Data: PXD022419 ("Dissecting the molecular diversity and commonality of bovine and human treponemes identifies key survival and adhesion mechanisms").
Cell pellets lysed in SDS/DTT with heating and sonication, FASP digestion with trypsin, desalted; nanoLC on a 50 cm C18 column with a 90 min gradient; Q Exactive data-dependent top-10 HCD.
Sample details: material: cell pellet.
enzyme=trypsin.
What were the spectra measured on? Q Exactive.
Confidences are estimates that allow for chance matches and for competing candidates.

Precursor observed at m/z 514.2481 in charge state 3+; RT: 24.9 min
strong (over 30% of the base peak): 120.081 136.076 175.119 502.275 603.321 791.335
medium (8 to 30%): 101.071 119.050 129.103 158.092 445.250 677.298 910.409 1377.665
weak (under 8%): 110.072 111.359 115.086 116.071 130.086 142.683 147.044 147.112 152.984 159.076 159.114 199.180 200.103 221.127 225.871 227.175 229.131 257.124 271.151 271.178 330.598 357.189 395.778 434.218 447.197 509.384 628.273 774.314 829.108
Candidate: YGGRQDNFTGAQAR (confidence 0.99)
Modifications: none | Monoisotopic mass: 1539.7179 Da | Share of listed intensity explained: 81% | Cleavages seen: 8 of 13 | Protein match: Translation initiation factor IF-2 (infB, A0AAE6IRQ9) | Protein positions: 177-190 | Neutral mass: 1539.722 Da | Order not shown by the fragments: G2-R4, Q5-D6, A11-A13
Fragment assignments:
101.071	imm. Q
120.081	imm. F
136.076	imm. Y
158.092	y1-NH3+
159.076	internal-TG
175.119	y1+
200.103	internal-AQ
229.131	y2-NH3+
257.124	internal-GAQ
271.151	internal-GGR
357.189	y3-NH3+
434.218	b4+
445.250	y4+
502.275	y5+
603.321	y6+
677.298	b6+
774.314	b7-NH3+
791.335	b7+
1377.665	y13+